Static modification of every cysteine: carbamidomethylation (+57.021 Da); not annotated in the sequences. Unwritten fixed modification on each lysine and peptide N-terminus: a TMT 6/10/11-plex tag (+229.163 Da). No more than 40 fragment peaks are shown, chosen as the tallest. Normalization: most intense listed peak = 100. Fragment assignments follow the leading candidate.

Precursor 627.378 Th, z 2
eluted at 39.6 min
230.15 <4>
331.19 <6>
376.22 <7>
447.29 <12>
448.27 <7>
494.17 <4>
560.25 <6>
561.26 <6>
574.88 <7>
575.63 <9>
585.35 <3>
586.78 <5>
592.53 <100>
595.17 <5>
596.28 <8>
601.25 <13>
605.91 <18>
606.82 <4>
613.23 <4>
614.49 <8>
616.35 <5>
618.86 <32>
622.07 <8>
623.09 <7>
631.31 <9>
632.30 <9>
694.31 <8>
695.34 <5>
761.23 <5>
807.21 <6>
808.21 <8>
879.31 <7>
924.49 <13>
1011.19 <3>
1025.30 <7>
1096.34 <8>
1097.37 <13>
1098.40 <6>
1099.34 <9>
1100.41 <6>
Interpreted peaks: y1 +K at 376.22, y2 +A at 447.29, y3 +I at 560.25, y4 +A at 631.31, b1 +T at 331.19, b2 +Y at 494.17, b4 +EA at 694.31, a3 at 595.17
First choice: TYEAIAK, 99%
Mods: only the fixed ones | Molecular formula: C52[13C]8H98N10[15N]2O16 | Bonds covered: 6 of 6 | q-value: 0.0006 | Protein match: E3 ubiquitin-protein ligase TRIM35 (Trim35, Q8C006) | Residues: 168-174 | Neutral mass: 1252.741 Da | Stretches of unproven order: none

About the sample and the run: In terms of species, the sample is from Mus musculus. Proteolysis was carried out with trypsin. Note that fragmentation was by CID. The fragment scans are low resolution (about ±0.5 m/z).